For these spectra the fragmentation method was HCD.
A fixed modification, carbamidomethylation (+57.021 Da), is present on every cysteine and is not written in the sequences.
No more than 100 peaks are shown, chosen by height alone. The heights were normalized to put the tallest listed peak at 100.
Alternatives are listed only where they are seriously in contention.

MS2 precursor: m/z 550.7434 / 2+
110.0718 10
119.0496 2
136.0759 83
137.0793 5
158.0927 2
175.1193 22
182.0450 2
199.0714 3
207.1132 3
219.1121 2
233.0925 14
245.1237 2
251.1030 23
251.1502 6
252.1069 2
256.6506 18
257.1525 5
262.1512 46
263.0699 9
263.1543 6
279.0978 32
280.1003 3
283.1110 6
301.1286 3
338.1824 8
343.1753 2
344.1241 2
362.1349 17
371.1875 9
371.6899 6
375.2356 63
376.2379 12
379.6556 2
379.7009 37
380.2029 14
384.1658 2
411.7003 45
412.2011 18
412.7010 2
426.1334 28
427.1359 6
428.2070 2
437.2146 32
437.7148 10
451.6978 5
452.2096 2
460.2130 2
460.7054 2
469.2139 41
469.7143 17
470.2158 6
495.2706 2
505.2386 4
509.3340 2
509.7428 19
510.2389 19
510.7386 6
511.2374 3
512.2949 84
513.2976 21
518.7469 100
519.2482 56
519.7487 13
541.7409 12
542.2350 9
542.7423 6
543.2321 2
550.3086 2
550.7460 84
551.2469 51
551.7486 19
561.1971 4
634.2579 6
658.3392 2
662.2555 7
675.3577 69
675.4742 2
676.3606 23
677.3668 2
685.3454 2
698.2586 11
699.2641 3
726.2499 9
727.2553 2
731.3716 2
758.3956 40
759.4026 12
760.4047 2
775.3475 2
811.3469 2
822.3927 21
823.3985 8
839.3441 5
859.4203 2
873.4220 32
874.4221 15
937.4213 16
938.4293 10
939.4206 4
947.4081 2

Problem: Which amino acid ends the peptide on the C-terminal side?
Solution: R = arginine.

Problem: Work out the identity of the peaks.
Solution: imm. H at 110.0718, imm. Y at 136.0759, imm. Y 13C at 137.0793, y1-NH3 at 158.0927, y1 at 175.1193, y2-NH3 at 245.1237, a2 at 251.1030, internal HL at 251.1502, a2 13C at 252.1069, y4++ at 256.6506, y4++ 13C at 257.1525, y2 at 262.1512, internal DM(+15.99) at 263.0699, y2 13C at 263.1543, b2 at 279.0978, b2 13C at 280.1003, internal YH at 301.1286, y5++ at 338.1824, b3-CH4SO at 362.1349, y3 at 375.2356, y3 13C at 376.2379, y6-CH4SO++ at 379.7009, y6-CH4SO++ 13C at 380.2029, y6++ at 411.7003, y6++ 13C at 412.2011, y6++ 13C2 at 412.7010, b3 at 426.1334, b3 13C at 427.1359, y7-CH4SO++ at 437.2146, y7-CH4SO++ 13C at 437.7148, y7-H2O++ at 460.2130, y7-NH3++ at 460.7054, y7++ at 469.2139, y7++ 13C at 469.7143, y7++ 13C2 at 470.2158, y4-NH3 at 495.2706, y4 at 512.2949, y4 13C at 513.2976, precursor-CH4SO++ at 518.7469, precursor-CH4SO++ 13C at 519.2482, precursor-CH4SO++ 13C2 at 519.7487, precursor-H2O++ at 541.7409, precursor-NH3++ at 542.2350, precursor++ at 550.7460, precursor++ 13C at 551.2469, precursor++ 13C2 at 551.7486, b5-CH4SO at 662.2555, y5 at 675.3577, y5 13C at 676.3606, y5 13C2 at 677.3668, a5 at 698.2586, a5 13C at 699.2641, b5 at 726.2499, b5 13C at 727.2553, y6-CH4SO at 758.3956, y6-CH4SO 13C at 759.4026, y6-CH4SO 13C2 at 760.4047, a6 at 811.3469, y6 at 822.3927, y6 13C at 823.3985, b6 at 839.3441, y7-CH4SO at 873.4220, y7-CH4SO 13C at 874.4221, y7 at 937.4213, y7 13C at 938.4293

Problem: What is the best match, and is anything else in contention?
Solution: YDM(+15.99)YHLSR
Reliability: near certain
Could also be: none close

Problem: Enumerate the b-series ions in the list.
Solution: b2, b3, b5 and b6.

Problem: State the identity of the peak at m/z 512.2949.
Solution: Peak at m/z 512.2949, assigned y4: the last 4 residues (HLSR), charge 1+.